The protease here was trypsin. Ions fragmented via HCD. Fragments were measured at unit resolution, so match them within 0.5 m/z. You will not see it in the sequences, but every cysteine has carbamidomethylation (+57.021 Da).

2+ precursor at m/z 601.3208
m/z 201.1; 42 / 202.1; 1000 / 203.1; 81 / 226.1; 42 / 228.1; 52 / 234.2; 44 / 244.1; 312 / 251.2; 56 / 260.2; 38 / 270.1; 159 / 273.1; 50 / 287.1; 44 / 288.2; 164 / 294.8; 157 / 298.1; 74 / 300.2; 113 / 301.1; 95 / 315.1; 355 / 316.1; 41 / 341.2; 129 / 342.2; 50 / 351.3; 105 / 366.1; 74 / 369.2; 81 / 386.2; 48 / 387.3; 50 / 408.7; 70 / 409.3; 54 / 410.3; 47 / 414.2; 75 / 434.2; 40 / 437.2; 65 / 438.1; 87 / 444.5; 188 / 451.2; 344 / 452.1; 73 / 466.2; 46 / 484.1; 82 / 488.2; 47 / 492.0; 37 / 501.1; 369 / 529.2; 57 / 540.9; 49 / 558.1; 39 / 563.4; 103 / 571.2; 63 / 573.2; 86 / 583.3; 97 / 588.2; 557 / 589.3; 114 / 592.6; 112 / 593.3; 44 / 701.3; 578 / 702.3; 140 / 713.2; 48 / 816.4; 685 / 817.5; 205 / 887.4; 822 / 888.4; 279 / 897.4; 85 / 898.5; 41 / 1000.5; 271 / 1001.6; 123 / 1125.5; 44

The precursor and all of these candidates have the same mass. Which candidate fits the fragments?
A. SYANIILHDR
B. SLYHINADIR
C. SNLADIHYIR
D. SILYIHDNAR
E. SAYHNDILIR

The answer is C, SNLADIHYIR.

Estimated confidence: 99%
Ion assignments:
288.2	y2 +IR
451.2	y3 +Y
588.2	y4 +H
701.3	y5 +I
351.3	y5^2
816.4	y6 +D
408.7	y6^2
887.4	y7 +A
444.5	y7^2
1000.5	y8 +L
202.1	b2 +SN
315.1	b3 +L
386.2	b4 +A
501.1	b5 +D
270.1	y2-H2O
434.2	y3-NH3
571.2	y4-NH3
298.1	b3-NH3
369.2	b4-NH3
484.1	b5-NH3
897.4	b8-NH3
287.1	a3
452.1	y3 iso1
589.3	y4 iso1
702.3	y5 iso1
817.5	y6 iso1
888.4	y7 iso1
898.5	b8-NH3 iso1
1001.6	y8 iso1